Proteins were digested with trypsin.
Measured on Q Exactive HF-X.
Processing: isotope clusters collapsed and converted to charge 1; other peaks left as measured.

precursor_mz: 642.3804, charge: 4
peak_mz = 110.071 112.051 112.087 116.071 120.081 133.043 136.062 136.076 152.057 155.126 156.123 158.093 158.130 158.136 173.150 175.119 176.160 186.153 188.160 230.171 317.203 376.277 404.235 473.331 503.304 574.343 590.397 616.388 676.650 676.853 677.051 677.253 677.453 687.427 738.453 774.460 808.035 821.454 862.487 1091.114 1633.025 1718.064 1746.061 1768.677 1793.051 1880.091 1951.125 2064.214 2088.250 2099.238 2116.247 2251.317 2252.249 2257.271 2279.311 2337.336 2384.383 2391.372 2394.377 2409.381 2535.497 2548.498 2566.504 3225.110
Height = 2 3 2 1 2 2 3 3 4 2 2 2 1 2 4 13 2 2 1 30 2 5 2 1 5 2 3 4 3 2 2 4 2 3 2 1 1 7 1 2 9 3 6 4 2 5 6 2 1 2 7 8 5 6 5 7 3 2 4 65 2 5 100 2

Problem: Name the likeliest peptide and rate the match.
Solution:
1. (tmt)-SSVLASC(cam)PK(tmt)K(tmt)PVSSYLR, probability 99%

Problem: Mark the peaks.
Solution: [(112.09, "R-NH3 immonium"), (133.04, "C(cam) immonium"), (136.08, "Y immonium"), (158.09, "y1-NH3"), (175.12, "y1"), (230.17, "intact tag"), (317.20, "b1"), (404.24, "b2"), (503.30, "b3"), (616.39, "b4"), (687.43, "b5"), (774.46, "b6"), (821.45, "y7"), (1633.03, "y10"), (1718.06, "a10"), (1746.06, "b10"), (1793.05, "y11"), (1880.09, "y12"), (1951.13, "y13"), (2064.21, "y14"), (2088.25, "a14"), (2099.24, "b14-NH3"), (2116.25, "b14"), (2251.32, "a15"), (2279.31, "b15"), (2566.50, "p")]

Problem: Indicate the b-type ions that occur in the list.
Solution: b1, b2, b3, b4, b5, b6, b10, b14 and b15.

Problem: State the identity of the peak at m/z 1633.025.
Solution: The peak at m/z 1633.025 comes from y10, that is, the last 10 residues (PKKPVSSYLR), charge 1+.